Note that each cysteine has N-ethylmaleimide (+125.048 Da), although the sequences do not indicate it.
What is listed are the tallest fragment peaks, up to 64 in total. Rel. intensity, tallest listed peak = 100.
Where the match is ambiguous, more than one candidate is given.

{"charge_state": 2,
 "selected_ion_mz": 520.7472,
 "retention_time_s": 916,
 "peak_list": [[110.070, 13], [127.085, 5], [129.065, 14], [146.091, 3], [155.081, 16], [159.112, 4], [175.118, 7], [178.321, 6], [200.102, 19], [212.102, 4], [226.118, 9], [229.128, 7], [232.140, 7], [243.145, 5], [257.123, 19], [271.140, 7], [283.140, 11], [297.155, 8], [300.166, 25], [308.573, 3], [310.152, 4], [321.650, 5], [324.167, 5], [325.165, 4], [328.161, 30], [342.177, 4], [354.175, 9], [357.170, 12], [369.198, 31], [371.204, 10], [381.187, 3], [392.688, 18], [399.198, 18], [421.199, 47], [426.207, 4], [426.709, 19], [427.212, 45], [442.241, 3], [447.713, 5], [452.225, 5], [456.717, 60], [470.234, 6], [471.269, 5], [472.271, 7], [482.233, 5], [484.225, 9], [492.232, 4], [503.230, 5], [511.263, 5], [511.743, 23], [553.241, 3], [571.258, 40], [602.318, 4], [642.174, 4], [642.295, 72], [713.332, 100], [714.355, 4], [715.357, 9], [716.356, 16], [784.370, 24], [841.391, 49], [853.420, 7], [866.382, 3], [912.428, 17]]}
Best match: GAAGAAASDHGR
Estimated probability: 99%
Could also be: none
Elemental formula: C40H65N17O16 | Theoretical neutral mass: 1039.4795 Da | Matched intensity: 75% | Backbone bonds with an ion: 11 of 11 | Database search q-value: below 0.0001 | Protein: BY PROTMAP: gi|342320871|gb|EGU12809.1| SCF E3 ubiquitin ligase complex F-box protein grrA [Rhodotorula glutinis ATCC 204091] (FGENESH: predicted gene_5.144, A0A0K3CCV1) | Protein's organism: Rhodotorula toruloides | Observed mass: 1039.480 Da | Cleavage: one end was not made by the enzyme | Stretches of unproven order: none
Annotation:
mz,ion
175.118,y1 +R
232.140,y2 +G
369.198,y3 +H
484.225,y4 +D
571.258,y5 +S
642.295,y6 +A
321.650,y6²⁺
713.332,y7 +A
357.170,y7²⁺
784.370,y8 +A
392.688,y8²⁺
841.391,y9 +G
421.199,y9²⁺
912.428,y10 +A
456.717,y10²⁺
492.232,y11²⁺ +A
129.065,b2 +GA
200.102,b3 +A
257.123,b4 +G
328.161,b5 +A
399.198,b6 +A
470.234,b7 +A
866.382,b11
553.241,y5-H2O
447.713,y10-H2O²⁺
310.152,b5-H2O
381.187,b6-H2O
452.225,b7-H2O
229.128,a4
300.166,a5
371.204,a6
442.241,a7
511.743,p-H2O²⁺
271.140,AAGA internal
110.070,imm H

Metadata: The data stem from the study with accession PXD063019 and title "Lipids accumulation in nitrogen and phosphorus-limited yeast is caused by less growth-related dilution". Species listed for the study: Yarrowia lipolytica and Rhodotorula toruloides. Recorded for this sample: strain: IFO0880; material: cells; method: label-free data-dependent acquisition, Orbitrap Fusion Lumos. The enzyme used for digestion was trypsin. How were the ions fragmented? By HCD.